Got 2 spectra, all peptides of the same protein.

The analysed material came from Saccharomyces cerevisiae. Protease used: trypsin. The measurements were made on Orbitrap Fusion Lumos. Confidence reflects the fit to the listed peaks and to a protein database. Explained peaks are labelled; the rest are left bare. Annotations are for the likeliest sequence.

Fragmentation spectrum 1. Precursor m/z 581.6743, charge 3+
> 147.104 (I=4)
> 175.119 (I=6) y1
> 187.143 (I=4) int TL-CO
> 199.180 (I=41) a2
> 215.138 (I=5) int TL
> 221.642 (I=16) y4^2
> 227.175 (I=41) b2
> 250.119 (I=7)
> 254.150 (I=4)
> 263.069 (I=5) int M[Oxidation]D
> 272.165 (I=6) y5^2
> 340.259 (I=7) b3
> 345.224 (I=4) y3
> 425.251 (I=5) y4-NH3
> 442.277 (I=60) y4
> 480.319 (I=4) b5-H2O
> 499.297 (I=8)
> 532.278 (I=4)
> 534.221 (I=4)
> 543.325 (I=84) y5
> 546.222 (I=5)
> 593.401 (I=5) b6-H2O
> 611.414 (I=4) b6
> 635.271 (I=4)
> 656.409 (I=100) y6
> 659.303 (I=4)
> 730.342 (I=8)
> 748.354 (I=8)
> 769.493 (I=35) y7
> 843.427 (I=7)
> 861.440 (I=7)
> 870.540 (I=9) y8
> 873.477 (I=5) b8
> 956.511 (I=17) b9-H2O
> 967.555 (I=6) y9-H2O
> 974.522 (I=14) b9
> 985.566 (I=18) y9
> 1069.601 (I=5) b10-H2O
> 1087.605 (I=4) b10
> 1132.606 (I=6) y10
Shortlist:
* ILIASLM[Oxidation]DTLITPAVR [almost certain, 99%]

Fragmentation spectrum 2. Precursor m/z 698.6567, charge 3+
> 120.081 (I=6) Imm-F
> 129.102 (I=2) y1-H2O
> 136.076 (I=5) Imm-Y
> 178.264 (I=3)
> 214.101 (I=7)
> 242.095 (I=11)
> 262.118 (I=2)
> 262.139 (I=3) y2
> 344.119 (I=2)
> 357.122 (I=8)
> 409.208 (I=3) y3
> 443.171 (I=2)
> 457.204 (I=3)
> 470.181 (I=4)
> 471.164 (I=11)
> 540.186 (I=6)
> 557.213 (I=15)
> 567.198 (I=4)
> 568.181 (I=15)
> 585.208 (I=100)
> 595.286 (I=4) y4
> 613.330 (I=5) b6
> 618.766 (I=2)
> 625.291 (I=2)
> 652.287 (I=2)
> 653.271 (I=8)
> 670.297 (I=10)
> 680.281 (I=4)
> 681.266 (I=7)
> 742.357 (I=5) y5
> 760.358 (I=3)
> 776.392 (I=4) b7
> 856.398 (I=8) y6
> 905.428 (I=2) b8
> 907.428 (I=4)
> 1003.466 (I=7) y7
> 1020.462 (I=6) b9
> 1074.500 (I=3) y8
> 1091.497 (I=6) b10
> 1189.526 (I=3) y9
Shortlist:
* KAVEQGYEDAFNFWFDK [almost certain, 99%]

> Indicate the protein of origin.
Condensin complex subunit 3 (YCG1, Q06680).

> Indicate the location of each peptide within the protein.
KAVEQGYEDAFNFWFDK (44-60), ILIASLMDTLITPAVR (597-612).

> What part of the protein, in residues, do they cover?
33 of 1035 residues, which is 3%.